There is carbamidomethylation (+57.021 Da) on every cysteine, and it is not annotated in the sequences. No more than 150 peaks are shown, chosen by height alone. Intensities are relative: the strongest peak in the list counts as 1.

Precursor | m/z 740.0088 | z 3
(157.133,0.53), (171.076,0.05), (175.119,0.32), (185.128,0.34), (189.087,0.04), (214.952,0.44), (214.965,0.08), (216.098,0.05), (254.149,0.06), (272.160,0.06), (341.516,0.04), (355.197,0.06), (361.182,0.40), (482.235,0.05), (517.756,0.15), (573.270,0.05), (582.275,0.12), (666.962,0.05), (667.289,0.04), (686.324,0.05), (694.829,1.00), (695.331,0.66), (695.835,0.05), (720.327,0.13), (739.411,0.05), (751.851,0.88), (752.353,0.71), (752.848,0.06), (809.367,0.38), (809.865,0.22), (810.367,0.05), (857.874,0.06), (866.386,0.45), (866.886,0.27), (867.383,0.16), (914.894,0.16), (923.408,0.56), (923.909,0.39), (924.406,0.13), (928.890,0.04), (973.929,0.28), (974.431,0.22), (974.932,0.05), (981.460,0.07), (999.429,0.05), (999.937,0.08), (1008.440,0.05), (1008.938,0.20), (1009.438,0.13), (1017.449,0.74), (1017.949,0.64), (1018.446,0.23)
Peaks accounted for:
| m/z | ion |
|---|---|
| 175.119 | y1 |
| 361.182 | y3 |
| 720.327 | y6 |
| 482.235 | y8++ |
| 517.756 | y9++ |
| 582.275 | y10++ |
| 694.829 | y12++ |
| 751.851 | y13++ |
| 809.367 | y14++ |
| 866.386 | y15++ |
| 923.408 | y16++ |
| 973.929 | y17++ |
| 1017.449 | y18++ |
| 185.128 | b2 |
| 272.160 | b3 |
| 573.270 | y10-H2O++ |
| 686.324 | y12-NH3++ |
| 857.874 | y15-NH3++ |
| 914.894 | y16-NH3++ |
| 1008.440 | y18-H2O++ |
| 1008.938 | y18-NH3++ |
| 254.149 | b3-H2O |
| 355.197 | b4-H2O |
| 157.133 | a2 |
| 171.076 | ST-H2O internal |
| 189.087 | ST internal |
| 216.098 | TN internal |
| 695.331 | y12++ M+1 |
| 695.835 | y12++ M+2 |
| 752.353 | y13++ M+1 |
| 752.848 | y13++ M+2 |
| 809.865 | y14++ M+1 |
| 810.367 | y14++ M+2 |
| 866.886 | y15++ M+1 |
| 867.383 | y15++ M+2 |
| 923.909 | y16++ M+1 |
| 924.406 | y16++ M+2 |
| 974.431 | y17++ M+1 |
| 974.932 | y17++ M+2 |
| 1009.438 | y18-NH3++ M+1 |
| 1017.949 | y18++ M+1 |
| 1018.446 | y18++ M+2 |
Peptide matches:
- ALSTNNDNPQEASRPFDADR [very strong, 99%]
PTMs: none
Chemical formula: C90H140N30O36
Intensity explained: 92%
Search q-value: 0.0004
Measured neutral mass: 2217.005 Da
Order taken from the database: A1-L2, P9-Q10, S13-R14, P15-D17, A18-D19

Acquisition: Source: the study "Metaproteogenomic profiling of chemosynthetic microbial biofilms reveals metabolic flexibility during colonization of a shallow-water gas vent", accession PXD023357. Experimental condition: organism: microbial mat metagenome (Epsilon- and Gammaproteobacteria); material: filamentous microbial biofilm; setting: shallow-water marine gas vent, about 3 m depth; extract: total protein, Laemmli buffer and urea, in-gel trypsin digest; method: label-free nanoLC-MS/MS, C18, Q Exactive HF, data-dependent acquisition. The peptides come from proteins digested with trypsin.